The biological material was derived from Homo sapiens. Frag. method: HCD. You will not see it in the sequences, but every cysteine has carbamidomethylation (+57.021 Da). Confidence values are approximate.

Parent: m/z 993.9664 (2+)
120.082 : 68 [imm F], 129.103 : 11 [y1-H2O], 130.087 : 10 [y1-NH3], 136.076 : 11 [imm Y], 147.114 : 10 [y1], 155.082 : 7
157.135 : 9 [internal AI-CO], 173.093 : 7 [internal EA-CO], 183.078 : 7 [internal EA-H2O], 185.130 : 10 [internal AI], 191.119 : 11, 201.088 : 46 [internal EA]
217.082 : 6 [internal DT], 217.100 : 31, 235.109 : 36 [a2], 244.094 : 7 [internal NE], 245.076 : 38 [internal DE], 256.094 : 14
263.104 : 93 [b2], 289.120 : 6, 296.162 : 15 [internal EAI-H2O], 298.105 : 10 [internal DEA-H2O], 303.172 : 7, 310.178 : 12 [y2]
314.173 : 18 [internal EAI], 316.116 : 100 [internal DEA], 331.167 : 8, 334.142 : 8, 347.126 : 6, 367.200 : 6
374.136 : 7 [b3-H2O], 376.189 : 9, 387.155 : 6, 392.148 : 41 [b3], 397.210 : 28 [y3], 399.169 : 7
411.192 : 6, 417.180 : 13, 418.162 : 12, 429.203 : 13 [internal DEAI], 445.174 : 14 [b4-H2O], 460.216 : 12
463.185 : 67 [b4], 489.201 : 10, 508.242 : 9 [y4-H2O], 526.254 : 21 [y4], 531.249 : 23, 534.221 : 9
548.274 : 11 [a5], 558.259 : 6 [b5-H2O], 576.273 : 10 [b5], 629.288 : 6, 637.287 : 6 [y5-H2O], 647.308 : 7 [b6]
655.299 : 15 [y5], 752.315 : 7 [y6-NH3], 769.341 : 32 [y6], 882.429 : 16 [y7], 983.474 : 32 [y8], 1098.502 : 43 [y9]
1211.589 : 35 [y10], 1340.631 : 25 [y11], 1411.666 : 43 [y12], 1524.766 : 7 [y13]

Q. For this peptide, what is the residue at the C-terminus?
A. Lysine (K).

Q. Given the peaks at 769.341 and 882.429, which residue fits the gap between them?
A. gap=113.088; residue=leucine or isoleucine (L/I); residue mass=113.084

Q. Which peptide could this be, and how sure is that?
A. FDEAIAELDTLNEESYK (prob. 99%)

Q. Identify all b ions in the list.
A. b2, b3, b4, b5 and b6.

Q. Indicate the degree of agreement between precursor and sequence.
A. By calculation the m/z is 993.9626, which means an error of +3.9 ppm.